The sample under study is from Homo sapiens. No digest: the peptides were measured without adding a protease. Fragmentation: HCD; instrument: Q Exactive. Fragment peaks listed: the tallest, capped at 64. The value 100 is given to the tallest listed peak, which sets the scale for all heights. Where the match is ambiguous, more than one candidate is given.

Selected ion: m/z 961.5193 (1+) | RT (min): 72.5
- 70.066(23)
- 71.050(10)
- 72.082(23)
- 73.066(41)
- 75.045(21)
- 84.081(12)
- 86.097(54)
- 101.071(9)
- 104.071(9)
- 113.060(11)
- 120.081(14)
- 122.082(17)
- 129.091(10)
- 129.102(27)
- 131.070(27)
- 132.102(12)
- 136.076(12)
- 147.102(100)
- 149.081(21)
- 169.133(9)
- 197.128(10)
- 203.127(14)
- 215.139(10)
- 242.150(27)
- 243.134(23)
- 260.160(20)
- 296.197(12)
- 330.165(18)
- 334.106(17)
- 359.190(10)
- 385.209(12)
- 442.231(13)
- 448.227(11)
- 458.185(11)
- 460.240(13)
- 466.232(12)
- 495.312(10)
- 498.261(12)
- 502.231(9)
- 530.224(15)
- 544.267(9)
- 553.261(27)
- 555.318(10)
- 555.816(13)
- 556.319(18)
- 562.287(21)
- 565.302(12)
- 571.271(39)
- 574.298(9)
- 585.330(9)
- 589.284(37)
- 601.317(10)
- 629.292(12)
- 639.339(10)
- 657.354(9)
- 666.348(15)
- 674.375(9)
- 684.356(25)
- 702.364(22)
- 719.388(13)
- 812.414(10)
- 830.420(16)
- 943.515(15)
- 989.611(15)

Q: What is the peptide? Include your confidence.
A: LETSSALQL
Estimated confidence: 99%

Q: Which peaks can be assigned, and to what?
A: 86.097 immonium L/I, 101.071 immonium Q, 132.102 y1, 215.139 a2, 242.150 y2-H2O, 243.134 b2, 260.160 y2, 359.190 internal SSAL, 571.271 b6-H2O, 589.284 b6, 601.317 y6-NH3, 674.375 a7, 684.356 b7-H2O, 702.364 b7, 719.388 y7, 812.414 b8-H2O, 830.420 b8, 943.515 prec-H2O